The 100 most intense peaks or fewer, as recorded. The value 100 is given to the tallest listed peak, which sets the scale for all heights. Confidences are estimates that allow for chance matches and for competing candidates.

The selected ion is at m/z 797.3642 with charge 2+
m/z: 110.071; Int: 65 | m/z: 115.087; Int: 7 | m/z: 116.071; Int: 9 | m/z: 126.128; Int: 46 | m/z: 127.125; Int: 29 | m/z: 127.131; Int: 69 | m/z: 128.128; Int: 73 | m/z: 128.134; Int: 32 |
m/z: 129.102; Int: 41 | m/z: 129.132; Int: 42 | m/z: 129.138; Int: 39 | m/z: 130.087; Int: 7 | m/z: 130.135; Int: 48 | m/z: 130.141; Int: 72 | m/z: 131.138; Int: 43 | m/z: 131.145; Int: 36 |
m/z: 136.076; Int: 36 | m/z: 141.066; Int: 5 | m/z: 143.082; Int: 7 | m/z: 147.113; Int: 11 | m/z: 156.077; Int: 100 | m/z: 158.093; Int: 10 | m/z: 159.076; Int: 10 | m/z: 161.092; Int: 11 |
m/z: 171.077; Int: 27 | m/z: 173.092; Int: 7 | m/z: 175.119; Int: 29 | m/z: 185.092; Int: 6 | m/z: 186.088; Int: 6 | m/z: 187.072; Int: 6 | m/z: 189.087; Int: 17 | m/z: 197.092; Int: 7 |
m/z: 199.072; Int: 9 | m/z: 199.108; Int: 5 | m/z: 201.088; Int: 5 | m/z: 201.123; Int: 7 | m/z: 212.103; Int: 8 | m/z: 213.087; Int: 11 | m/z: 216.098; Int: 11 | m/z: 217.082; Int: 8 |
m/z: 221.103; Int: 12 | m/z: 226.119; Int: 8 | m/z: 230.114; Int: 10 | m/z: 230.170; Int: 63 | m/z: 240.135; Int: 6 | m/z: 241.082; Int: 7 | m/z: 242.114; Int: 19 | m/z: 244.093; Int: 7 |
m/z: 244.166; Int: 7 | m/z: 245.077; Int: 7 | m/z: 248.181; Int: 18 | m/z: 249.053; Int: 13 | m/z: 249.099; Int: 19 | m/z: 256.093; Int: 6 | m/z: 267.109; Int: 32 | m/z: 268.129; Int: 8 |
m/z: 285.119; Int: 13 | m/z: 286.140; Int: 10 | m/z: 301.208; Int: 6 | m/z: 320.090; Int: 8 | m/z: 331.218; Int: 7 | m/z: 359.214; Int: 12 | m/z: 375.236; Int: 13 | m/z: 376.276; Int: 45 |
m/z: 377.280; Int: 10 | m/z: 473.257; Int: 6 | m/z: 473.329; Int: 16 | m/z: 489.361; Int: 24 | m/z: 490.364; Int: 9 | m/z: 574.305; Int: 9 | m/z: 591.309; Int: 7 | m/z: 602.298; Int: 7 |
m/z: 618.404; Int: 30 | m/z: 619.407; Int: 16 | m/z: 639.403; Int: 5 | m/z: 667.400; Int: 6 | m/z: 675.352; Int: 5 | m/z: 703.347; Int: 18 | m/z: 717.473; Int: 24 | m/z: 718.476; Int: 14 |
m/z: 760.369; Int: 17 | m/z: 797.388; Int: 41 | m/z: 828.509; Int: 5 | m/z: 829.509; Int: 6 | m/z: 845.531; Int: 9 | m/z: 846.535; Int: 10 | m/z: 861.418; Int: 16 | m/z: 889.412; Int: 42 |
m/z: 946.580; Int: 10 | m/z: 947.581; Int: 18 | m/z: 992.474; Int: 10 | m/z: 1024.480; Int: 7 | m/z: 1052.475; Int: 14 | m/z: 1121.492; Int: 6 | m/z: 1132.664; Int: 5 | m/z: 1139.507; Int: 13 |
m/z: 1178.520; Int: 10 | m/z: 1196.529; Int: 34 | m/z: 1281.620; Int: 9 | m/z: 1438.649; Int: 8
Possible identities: {"[TMT6plex]-ENTEGEYSGIEH": 0.99}
Modified residues: a TMT 6/10/11-plex tag on the N-terminus; Chemical formula: C64[13C]4H101N16[15N]O27; Calculated mass: 1592.7157 Da; Error: -1.2 ppm; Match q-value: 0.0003; Termini: one end was not made by the enzyme; Residues whose order the peaks leave open: none
Peak annotations: y1 156.077 | y2 285.119 | b1 359.214 | b2 473.257 | b3 574.305 | b4 703.347 | b5 760.369 | b6 889.412 | b7 1052.475 | b8 1139.507 | b9 1196.529 | b11 1438.649 | y2-H2O 267.109 | b9-H2O 1178.520 | a1 331.218 | a4 675.352 | a6 861.418 | a7 1024.480 | H immonium 110.071 | Y immonium 136.076 | intact tag 230.170 | reporter 126.128 | reporter 127.125 | reporter 127.131 | reporter 128.128 | reporter 128.134 | reporter 129.132 | reporter 129.138 | reporter 130.135 | reporter 130.141 | reporter 131.138 | reporter 131.145

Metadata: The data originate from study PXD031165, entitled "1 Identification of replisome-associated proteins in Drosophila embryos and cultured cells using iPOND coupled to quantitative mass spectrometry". Sample organism: Drosophila melanogaster. Recorded for this sample: extract: iPOND streptavidin pull-down of EdU-labelled nascent chromatin; multiplexed conditions: EdU pulse and thymidine chase replicates. The digesting enzyme was trypsin. Acquired with HCD fragmentation.